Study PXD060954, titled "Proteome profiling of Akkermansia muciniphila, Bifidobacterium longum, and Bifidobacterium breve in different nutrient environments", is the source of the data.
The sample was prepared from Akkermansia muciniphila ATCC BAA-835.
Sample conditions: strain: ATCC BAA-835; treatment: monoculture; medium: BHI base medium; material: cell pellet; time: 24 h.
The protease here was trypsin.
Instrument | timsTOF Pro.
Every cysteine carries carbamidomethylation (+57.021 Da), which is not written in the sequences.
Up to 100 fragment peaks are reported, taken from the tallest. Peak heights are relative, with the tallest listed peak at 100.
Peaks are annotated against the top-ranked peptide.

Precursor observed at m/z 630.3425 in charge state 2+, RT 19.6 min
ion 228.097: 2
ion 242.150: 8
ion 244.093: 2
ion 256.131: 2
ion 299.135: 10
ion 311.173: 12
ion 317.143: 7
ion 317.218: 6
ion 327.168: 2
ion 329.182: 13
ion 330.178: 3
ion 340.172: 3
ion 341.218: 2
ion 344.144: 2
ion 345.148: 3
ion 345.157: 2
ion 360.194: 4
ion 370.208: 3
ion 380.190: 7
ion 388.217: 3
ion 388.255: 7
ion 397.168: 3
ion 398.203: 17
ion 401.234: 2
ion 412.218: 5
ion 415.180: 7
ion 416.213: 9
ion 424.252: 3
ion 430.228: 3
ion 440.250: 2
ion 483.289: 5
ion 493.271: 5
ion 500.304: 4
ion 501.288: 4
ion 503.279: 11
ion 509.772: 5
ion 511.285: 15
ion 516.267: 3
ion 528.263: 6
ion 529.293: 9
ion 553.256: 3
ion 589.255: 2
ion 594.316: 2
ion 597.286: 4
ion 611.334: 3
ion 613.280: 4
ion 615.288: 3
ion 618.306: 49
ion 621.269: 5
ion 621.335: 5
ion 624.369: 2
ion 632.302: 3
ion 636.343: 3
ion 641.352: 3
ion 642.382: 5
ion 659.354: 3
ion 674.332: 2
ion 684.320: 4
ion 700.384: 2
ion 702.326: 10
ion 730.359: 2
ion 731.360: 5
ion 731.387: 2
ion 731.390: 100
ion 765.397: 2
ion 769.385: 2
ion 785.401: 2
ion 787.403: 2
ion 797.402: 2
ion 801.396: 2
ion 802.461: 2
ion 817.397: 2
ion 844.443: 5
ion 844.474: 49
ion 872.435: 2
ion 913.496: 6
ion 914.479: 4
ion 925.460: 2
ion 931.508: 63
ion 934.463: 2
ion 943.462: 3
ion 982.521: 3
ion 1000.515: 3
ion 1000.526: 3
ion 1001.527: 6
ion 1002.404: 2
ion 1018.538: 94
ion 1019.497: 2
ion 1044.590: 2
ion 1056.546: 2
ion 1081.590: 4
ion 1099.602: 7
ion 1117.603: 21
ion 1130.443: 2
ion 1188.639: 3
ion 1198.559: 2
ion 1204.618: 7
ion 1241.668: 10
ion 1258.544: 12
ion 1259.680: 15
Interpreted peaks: 317.218 y3 +IGK | 388.255 y4 +A | 503.279 y5 +D | 618.306 y6 +D | 731.390 y7 +L | 844.474 y8 +I | 931.508 y9 +S | 1018.538 y10 +S | 509.772 y10++ | 1117.603 y11 +V | 1188.639 y12 +A | 242.150 b3 +AAV | 329.182 b4 +S | 416.213 b5 +S | 529.293 b6 +I | 642.382 b7 +L | 872.435 b9 +DD | 943.462 b10 +A | 1056.546 b11 +I | 913.496 y9-H2O | 914.479 y9-NH3 | 1000.526 y10-H2O | 1001.527 y10-NH3 | 1099.602 y11-H2O | 311.173 b4-H2O | 398.203 b5-H2O | 511.285 b6-H2O | 624.369 b7-H2O | 925.460 b10-H2O | 388.217 a5 | 844.443 a9 | 621.335 p-H2O++ | 1259.680 p | 344.144 int(LDD) | 415.180 int(LDDA)
Peptide matches: {"AAVSSILDDAIGK": "99%"}
Formula: C54H94N14O20 | Precursor error: -5.1 ppm | Share of listed intensity explained: 71% | Bond coverage: 11 of 12 | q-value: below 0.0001 | Measured neutral mass: 1258.670 Da